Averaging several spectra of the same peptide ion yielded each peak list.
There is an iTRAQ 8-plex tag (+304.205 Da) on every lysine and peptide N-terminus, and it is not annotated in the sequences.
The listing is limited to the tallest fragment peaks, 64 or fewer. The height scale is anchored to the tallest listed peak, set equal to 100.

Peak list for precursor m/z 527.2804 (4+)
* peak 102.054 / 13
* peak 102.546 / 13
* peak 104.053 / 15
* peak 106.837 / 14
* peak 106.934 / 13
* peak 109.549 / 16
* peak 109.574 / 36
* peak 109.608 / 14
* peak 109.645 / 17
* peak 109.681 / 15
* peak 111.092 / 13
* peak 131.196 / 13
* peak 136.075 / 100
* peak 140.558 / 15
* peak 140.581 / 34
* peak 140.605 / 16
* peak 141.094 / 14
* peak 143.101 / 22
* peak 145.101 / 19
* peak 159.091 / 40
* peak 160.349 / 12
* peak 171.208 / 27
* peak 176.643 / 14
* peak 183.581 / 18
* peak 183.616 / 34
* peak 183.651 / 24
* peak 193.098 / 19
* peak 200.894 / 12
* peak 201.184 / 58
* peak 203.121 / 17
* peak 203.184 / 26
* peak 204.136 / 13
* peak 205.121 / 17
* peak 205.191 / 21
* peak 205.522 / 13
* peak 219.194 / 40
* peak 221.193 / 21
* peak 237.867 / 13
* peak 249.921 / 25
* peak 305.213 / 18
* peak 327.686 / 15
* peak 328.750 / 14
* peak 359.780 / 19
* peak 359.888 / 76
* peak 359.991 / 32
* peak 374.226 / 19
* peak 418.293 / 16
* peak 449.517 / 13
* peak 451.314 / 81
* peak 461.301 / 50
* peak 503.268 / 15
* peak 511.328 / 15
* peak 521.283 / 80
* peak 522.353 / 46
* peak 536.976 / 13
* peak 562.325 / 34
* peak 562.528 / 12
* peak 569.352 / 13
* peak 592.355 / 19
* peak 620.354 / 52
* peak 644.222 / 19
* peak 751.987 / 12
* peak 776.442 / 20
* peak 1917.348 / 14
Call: SEVVGYMGDDNLAK
Estimated probability: 90%
Mods: only the fixed ones
Intensity explained: 29%
Backbone bonds with an ion: 5 of 13
Protein match: Malate dehydrogenase 1, mitochondrial (At1g53240, Q9ZP06)
Location: 80-93
Taxon: Arabidopsis thaliana
Fragment ions:
| m/z | ion |
|---|---|
| 136.075 | imm. Y |
| 451.314 | y1+ |
| 521.283 | b2+ |
| 620.354 | b3+ |
| 522.353 | y2+ |
| 776.442 | b5+ |
| 592.355 | a3+ |
| 305.213 | cleaved tag |
| 104.053 | imm. M |
| 503.268 | b2-H2O+ |
| 102.054 | imm. E |

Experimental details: In terms of species, the sample is from Arabidopsis thaliana. MS/MS fragmentation: HCD.